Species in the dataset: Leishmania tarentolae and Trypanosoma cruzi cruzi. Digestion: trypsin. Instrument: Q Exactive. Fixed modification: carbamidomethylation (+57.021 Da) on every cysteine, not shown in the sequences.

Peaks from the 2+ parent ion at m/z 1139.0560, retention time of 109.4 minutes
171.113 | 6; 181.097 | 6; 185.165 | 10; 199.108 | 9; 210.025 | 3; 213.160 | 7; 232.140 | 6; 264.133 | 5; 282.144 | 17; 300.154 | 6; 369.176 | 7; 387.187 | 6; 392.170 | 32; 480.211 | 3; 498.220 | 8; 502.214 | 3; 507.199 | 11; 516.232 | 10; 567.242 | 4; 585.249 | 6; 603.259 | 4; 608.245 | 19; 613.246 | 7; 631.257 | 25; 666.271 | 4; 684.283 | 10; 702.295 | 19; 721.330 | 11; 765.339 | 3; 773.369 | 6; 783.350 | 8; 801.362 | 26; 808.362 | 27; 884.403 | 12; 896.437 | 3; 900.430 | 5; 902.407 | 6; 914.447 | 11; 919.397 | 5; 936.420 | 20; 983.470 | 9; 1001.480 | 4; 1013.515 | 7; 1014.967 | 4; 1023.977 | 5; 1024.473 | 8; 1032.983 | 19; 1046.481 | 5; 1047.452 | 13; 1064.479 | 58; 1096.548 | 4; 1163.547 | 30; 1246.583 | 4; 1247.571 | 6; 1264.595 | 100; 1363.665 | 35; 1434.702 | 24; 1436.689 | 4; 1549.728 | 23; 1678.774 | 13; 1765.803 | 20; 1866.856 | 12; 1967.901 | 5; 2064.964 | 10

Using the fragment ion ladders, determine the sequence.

The precursor appears at m/z 1139.0560 with charge 2+; its neutral mass is 2276.097 Da.

The y ions, taken from the C-terminus, build up from water plus a proton (19.018):
y2 232.140: +213.122 = tentatively G + R, or N + V, order unknown
y3 392.170: +160.030 = C(+57.02)
y4 507.199: +115.029 = D
y5 608.245: +101.046 = T
y6 721.330: +113.085 = L/I
y7 808.362: +87.032 = S
y8 936.420: +128.058 = Q
y9 1064.479: +128.059 = Q
y10 1163.547: +99.068 = V
y11 1264.595: +101.048 = T
y12 1363.665: +99.070 = V
y13 1434.702: +71.037 = A
y14 1549.728: +115.026 = D
y15 1678.774: +129.046 = E
y16 1765.803: +87.029 = S
y17 1866.856: +101.053 = T
y18 1967.901: +101.045 = T
y19 2064.964: +97.063 = P
Whole peptide (MH+) minus the last y ion: 212.14 = tentatively L/I + V, order unknown

b ladder from the N-terminus, baseline proton = 1.007:
b2 213.160: +212.153 = tentatively L/I + V, order unknown
b(n) 914.447: +701.287 = residues not identified by this step
b(n) 1013.515: +99.068 = V

The steps fix [212.153 Da]PTTSEDAVTVQQSLTDC[213.122 Da], where a mass stands for residues that they leave open. Mass does not tell L from I, so L stands for either.

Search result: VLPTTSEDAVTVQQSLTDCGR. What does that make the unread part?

The gap of 212.153 is VL, calculated 212.152.
The gap of 213.122 is GR, calculated 213.123.
Peptide mass: 2276.095 Da (calculated).

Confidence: 99%
Annotation:
171.113: AV internal
181.097: PT-H2O internal
185.165: a2
199.108: PT internal
213.160: b2
232.140: y2
282.144: PTT-H2O internal
300.154: PTT internal
387.187: PTTS internal
392.170: y3
507.199: y4
516.232: PTTSE internal
608.245: y5
631.257: PTTSED internal
721.330: y6
808.362: y7
896.437: b9-H2O
914.447: b9
919.397: y8-NH3
936.420: y8
1013.515: b10
1023.977: y19-H2O++
1024.473: y19-NH3++
1032.983: y19++
1047.452: y9-NH3
1064.479: y9
1096.548: b11-H2O
1163.547: y10
1246.583: y11-H2O
1247.571: y11-NH3
1264.595: y11
1363.665: y12
1434.702: y13
1549.728: y14
1678.774: y15
1765.803: y16
1866.856: y17
1967.901: y18
2064.964: y19